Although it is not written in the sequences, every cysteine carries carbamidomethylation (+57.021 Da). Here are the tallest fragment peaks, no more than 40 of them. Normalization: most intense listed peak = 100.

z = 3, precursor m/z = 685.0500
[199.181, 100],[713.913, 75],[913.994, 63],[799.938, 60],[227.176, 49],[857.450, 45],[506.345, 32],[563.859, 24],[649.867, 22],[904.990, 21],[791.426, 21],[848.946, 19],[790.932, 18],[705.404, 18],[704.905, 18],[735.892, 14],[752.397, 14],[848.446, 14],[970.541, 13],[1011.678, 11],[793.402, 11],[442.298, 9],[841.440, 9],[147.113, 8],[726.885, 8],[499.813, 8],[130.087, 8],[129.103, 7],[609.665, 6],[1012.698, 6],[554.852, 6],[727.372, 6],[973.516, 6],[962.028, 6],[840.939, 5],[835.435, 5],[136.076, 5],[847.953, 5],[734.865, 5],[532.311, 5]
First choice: LLIDGDGAGDDRRINLLVK
Conf.: fairly confident, 90%
Mods: none; Chemical formula: C88H153N27O29; Theoretical neutral mass: 2052.1328 Da; Precursor mass error: -2.2 ppm; Cleavages seen: 9 of 18; Protein: THO complex subunit 7 (THOC7, Q6I9Y2); Residues: 14-32; Neutral mass: 2052.128 Da
Assigned peaks:
129.103 → y1-H2O
130.087 → y1-NH3
147.113 → y1
199.181 → a2
227.176 → b2
506.345 → y8++
554.852 → y9-H2O++
563.859 → y9++
609.665 → y17+++
704.905 → y13-H2O++
705.404 → y13-NH3++
713.913 → y13++
790.932 → y15-H2O++
791.426 → y15-NH3++
799.938 → y15++
847.953 → b16++
848.446 → y16-H2O++
848.946 → y16-NH3++
857.450 → y16++
904.990 → y17-H2O++
913.994 → y17++
962.028 → y18-NH3++
970.541 → y18++
1011.678 → y8

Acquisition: Taxon: Homo sapiens. The digest was prepared with trypsin. MS/MS fragmentation: HCD.